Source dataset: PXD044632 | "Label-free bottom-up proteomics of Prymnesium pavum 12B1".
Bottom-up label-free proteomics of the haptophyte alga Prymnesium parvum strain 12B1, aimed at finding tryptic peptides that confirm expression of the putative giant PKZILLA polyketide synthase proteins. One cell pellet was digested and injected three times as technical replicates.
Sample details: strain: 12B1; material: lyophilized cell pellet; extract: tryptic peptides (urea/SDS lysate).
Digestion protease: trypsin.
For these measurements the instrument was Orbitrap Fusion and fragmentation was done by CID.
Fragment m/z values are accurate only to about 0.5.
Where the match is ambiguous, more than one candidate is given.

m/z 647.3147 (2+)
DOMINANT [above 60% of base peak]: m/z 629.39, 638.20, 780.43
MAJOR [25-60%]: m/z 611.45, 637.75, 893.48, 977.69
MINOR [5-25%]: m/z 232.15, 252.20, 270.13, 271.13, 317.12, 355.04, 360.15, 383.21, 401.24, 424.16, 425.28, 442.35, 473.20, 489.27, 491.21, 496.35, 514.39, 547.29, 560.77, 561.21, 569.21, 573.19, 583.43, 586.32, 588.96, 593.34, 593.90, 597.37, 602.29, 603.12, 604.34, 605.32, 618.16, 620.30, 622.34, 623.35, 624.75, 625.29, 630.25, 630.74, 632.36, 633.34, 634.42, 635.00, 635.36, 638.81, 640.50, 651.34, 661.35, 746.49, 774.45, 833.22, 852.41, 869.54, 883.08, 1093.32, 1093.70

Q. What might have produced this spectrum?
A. {"VTSLIEC(+57.02)C(+57.02)VGR": "99%"}

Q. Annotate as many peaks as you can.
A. 232.15 -> y2; 270.13 -> b3-18; 383.21 -> b4-18; 401.24 -> b4; 491.21 -> y4; 496.35 -> b5-18; 514.39 -> b5; 547.29 -> y9^2; 638.20 -> precursor-18^2; 651.34 -> y5; 780.43 -> y6; 893.48 -> y7; 1093.70 -> y9